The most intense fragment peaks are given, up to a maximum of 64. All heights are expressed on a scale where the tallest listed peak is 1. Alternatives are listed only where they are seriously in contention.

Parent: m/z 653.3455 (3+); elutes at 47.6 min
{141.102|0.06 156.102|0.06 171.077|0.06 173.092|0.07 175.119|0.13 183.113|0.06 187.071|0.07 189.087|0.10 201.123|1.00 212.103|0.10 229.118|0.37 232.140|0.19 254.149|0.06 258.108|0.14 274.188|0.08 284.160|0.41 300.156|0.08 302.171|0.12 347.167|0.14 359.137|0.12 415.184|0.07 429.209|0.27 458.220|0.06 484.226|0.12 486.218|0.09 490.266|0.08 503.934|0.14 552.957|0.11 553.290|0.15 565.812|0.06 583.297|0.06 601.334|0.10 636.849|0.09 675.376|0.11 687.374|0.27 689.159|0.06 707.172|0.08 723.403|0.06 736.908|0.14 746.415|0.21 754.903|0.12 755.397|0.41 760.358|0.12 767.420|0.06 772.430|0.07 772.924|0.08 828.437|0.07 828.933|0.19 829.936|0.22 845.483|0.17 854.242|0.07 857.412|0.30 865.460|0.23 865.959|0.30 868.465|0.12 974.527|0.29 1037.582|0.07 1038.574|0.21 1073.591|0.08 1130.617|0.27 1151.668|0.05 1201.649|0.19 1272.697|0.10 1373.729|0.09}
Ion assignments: {"175.119": "y1 +R", "274.188": "y2 +V", "490.266": "y4 +SE", "675.376": "y5 +K(cam)", "746.415": "y6 +A", "845.483": "y7 +V", "974.527": "y8 +E", "1073.591": "y9 +V", "1130.617": "y10 +G", "565.812": "y10(2+)", "1201.649": "y11 +A", "601.334": "y11(2+)", "1272.697": "y12 +A", "636.849": "y12(2+)", "1373.729": "y13 +T", "687.374": "y13(2+)", "736.908": "y14(2+) +V", "772.430": "y15(2+) +A", "829.936": "y16(2+) +D", "865.460": "y17(2+) +A", "229.118": "b2 +DI", "300.156": "b3 +A", "415.184": "b4 +D", "486.218": "b5 +A", "201.123": "a2", "173.092": "internal-TA", "187.071": "internal-AD", "258.108": "internal-ADA", "865.959": "y17(2+) isotope"}
Candidate: DIADAVTAAGVEVAK(cam)SEVR (85%)
PTMs: carbamidomethylation on K15; Molecular formula: C82H140N24O31; Error: +1.5 ppm; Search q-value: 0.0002; Residues the ladder does not order: D1-I2, S16-E17

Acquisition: The sample: method: data-dependent acquisition. The peptides result from digestion with trypsin. Fragmentation method: HCD.